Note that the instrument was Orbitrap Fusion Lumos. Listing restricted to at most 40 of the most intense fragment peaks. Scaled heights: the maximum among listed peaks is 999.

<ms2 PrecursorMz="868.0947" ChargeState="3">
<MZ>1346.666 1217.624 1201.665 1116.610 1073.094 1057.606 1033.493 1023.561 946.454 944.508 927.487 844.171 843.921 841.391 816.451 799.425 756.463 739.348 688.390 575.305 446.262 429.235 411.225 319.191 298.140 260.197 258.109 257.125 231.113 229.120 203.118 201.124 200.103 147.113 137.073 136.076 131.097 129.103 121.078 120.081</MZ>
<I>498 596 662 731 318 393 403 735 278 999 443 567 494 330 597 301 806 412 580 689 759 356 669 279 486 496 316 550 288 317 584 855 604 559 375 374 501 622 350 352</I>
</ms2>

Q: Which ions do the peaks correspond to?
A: y1 = 147.113, y2 = 260.197, y4 = 446.262, y5 = 575.305, y6 = 688.390, y7 = 816.451, y8 = 944.508, y10 = 1217.624, y11 = 1346.666, b2 = 229.120, b4 = 429.235, y1-H2O = 129.103, y7-NH3 = 799.425, y8-NH3 = 927.487, b3-H2O = 298.140, b4-H2O = 411.225, a2 = 201.124, internal QA = 200.103, internal QQ = 257.125, internal QE = 258.109

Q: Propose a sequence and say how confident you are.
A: {"EVSLLDQGSQAQEC[Carbamidomethyl]IQQLEGEIK": 0.99}

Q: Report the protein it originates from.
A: Mitogen-activated protein kinase kinase kinase 1 (MEKK1, Q39008), residues 362 to 384.

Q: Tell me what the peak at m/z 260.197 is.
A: m/z 260.197 corresponds to y2, i.e. the last 2 residues (IK), charge 1+.

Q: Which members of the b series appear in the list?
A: b2 and b4.